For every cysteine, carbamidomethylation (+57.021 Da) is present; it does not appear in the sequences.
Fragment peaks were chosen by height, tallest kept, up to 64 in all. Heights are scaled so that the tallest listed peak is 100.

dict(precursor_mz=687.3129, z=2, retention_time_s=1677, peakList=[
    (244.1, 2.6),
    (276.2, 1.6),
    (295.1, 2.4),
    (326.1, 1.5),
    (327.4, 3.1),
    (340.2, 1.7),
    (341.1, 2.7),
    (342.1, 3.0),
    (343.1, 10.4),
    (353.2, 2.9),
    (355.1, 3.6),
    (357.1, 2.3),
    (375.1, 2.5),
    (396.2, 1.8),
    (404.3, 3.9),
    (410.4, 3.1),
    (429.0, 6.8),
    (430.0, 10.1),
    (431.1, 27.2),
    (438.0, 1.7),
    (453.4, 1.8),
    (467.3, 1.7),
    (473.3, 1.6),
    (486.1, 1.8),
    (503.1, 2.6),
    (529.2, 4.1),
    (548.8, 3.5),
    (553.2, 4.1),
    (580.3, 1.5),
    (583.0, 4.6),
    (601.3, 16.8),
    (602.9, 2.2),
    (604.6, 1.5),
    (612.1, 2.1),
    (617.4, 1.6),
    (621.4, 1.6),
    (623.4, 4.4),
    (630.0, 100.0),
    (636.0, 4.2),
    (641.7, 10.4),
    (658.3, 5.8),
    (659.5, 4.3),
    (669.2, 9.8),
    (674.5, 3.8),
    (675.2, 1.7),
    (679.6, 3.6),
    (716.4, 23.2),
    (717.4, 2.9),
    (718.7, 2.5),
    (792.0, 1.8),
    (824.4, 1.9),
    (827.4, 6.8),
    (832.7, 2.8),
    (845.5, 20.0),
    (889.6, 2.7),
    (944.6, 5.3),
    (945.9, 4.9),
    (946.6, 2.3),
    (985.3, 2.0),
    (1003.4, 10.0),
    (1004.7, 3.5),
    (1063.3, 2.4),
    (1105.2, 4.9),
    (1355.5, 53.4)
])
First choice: N(+0.98)GPCVEPSKCPK, confident, 98%
Formula: C56H92N16O20S2; Precursor error: -0.2 ppm; Matched intensity: 45%; Bond coverage: 6 of 11; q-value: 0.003; From protein: Papilin (X975_21234, A0A8X6QDY1); Residues: 72-83
Peak identities: y2 244.1; y3 404.3; b4 430.0; b5 529.2; y5-H2O or y10 2+ 601.3; y11 2+ 630.0; b6 658.3; y6 716.4; y6 13C 717.4; b8-H2O 824.4; y7-H2O 827.4; y7 845.5; y8 944.6

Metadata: The biological material was derived from Nephila pilipes. Conditions of this sample: material: dragline silk. Proteolysis: trypsin. Mass spectrometer: LTQ Orbitrap. Fragment m/z values are accurate only to about 0.5.